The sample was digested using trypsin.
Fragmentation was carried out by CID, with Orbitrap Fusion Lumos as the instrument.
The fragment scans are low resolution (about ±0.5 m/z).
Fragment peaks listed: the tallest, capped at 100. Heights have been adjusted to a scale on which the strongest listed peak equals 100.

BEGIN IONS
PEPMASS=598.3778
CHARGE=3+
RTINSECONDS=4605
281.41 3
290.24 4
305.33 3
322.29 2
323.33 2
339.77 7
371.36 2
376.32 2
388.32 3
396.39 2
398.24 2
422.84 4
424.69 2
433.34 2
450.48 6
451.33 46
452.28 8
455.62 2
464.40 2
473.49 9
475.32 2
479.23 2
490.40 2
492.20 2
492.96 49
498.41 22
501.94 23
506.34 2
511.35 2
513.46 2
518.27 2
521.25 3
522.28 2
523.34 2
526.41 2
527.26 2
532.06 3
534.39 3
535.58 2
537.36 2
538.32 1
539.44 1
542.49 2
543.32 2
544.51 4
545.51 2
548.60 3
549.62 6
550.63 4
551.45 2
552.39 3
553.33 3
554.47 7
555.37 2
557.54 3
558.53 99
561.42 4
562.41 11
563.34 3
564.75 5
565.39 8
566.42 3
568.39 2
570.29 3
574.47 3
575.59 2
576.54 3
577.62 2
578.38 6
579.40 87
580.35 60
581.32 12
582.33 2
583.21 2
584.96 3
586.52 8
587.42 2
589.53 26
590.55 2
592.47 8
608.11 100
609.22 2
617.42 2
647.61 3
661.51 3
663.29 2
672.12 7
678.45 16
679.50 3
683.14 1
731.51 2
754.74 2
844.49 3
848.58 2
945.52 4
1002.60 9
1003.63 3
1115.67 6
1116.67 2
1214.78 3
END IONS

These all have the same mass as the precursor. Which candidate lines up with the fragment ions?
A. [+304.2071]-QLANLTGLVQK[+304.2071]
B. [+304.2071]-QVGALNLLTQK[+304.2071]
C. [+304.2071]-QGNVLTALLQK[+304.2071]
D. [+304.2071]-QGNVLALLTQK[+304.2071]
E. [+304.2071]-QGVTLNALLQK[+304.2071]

Candidate A, [+304.2071]-QLANLTGLVQK[+304.2071]. Matched b and y ions by option: 18 for A, 7 for B, 7 for C, 7 for D and 8 for E.

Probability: 0.99
Peak assignments: y1 451.33, y1 13C 452.28, b6^2+ 473.49, y6^2+ 475.32, b7-H2O^2+ 492.96, b7^2+ 501.94, b8^2+ 558.53, y2-H2O 561.42, y2-NH3 562.41, y2-NH3 13C 563.34, y2 579.40, prec-H2O^3+ 592.47, b9^2+ 608.11, b3 617.42, y3 678.45, y3 13C 679.50, b4 731.51, b5 844.49, y5 848.58, b6 945.52, b7 1002.60, b7 13C 1003.63, b8 1115.67, b8 13C 1116.67, b9 1214.78